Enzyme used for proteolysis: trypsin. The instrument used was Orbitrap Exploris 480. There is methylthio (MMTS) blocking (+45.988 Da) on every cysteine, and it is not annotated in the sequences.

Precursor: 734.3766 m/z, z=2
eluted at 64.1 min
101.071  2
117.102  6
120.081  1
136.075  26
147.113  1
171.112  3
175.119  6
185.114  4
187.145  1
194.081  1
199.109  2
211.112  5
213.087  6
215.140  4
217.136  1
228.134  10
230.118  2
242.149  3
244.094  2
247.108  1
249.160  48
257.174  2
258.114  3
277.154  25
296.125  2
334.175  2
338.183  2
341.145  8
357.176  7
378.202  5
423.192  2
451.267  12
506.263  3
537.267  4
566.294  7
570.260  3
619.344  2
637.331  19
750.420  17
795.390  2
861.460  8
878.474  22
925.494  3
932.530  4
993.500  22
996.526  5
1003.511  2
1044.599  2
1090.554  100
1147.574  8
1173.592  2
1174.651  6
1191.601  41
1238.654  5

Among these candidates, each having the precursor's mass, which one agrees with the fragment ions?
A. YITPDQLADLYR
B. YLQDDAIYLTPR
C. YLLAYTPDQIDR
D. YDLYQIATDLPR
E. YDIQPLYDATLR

Answer: A

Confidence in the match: 99%
Interpreted peaks: 1090.554: y9; 249.160: a2; 1191.601: y10; 136.075: imm. Y; 277.154: b2; 878.474: y7; 993.500: y8; 637.331: y5; 750.420: y6; 451.267: y3; 341.145: internal PDQ; 357.176: internal DQL; 566.294: y4; 175.119: y1; 213.087: internal PD; 378.202: b3; 215.140: internal IT; 537.267: y9-NH3++; 171.112: internal TP-CO; 242.149: internal QL; 101.071: imm. Q; 1173.592: y10-H2O; 338.183: y2; 199.109: internal TP; 244.094: internal DQ; 187.145: internal IT-CO